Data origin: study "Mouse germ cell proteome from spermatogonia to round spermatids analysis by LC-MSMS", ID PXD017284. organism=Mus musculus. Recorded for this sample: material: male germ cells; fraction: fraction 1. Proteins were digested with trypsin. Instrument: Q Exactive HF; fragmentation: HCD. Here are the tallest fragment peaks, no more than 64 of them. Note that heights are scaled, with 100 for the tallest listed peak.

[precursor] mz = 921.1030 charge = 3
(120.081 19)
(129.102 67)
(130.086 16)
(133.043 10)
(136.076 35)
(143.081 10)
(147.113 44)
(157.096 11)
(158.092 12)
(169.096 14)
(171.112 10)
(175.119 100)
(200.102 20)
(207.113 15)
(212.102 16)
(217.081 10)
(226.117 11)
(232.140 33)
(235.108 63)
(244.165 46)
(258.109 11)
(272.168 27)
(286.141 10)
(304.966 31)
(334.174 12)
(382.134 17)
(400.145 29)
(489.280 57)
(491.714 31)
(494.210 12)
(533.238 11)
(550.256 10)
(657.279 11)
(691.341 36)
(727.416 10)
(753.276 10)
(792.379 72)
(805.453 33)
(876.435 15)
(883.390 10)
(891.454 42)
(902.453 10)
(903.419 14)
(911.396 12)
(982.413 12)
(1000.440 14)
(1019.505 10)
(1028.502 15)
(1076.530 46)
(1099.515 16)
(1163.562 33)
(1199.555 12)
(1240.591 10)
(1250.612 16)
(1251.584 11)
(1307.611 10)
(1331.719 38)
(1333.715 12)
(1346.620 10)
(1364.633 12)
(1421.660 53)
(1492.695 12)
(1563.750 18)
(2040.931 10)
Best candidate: AAAQEADGAGSAVVAAGGGSSGQVTSN[Deamidated]GSIGR
Confidence: confident, 98%
Elemental formula: C109H181N37O47
Calculated monoisotopic mass: 2760.2911 Da
Intensity explained: 48%
Backbone bonds with an ion: 19 of 31
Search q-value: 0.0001
Source protein: Putative lipid scramblase CLPTM1 (Clptm1, Q8VBZ3)
Protein positions: 2-33
Species: Mus musculus
Peak assignments:
175.119 y1
792.379 y8
489.280 y5
1421.660 y16
1076.530 y11
891.454 y9
691.341 y7
232.140 y2
1163.562 y12
200.102 AQ internal
1563.750 y18
1250.612 y13
1099.515 b13
1000.440 b12
1492.695 y17
982.413 b12-H2O
158.092 y1-NH3
911.396 b11-H2O
1364.633 y15
657.279 b7
1251.584 b15-H2O
258.109 QE internal
1019.505 y10
1307.611 y14
1346.620 y15-H2O
171.112 AV internal
143.081 b2